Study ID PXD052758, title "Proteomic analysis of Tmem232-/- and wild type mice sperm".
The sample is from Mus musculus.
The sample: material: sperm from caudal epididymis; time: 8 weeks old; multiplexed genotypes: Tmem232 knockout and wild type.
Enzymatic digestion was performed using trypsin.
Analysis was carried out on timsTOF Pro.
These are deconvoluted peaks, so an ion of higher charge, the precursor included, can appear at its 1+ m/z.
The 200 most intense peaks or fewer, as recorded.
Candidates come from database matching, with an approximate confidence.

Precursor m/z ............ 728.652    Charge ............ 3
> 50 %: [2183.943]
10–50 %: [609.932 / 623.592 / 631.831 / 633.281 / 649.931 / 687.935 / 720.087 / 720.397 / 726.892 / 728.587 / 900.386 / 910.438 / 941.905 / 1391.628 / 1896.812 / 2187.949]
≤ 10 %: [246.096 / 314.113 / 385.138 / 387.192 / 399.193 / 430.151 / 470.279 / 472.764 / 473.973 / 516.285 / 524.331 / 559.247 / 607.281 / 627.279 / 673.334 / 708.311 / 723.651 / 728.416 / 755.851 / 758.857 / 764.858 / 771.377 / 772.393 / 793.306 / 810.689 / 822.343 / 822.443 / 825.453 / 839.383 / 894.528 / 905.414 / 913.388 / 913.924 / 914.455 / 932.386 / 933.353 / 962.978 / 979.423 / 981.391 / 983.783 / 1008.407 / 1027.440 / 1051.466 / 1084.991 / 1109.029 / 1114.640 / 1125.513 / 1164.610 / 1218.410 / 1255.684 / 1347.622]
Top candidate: TWAC(cam)HHWHTQYC(cam)NNIR (prob. 80%); none of these (prob. 20%)
Observed mass: 2182.934 Da
Peaks accounted for: 2183.943 prec; 1896.812 y14; 1391.628 y10; 516.285 y4; 764.858 y11(2+); 755.851 y11-H2O(2+); 839.383 y6; 822.343 y6-NH3; 913.388 y13(2+); 793.306 b6; 1051.466 y8-NH3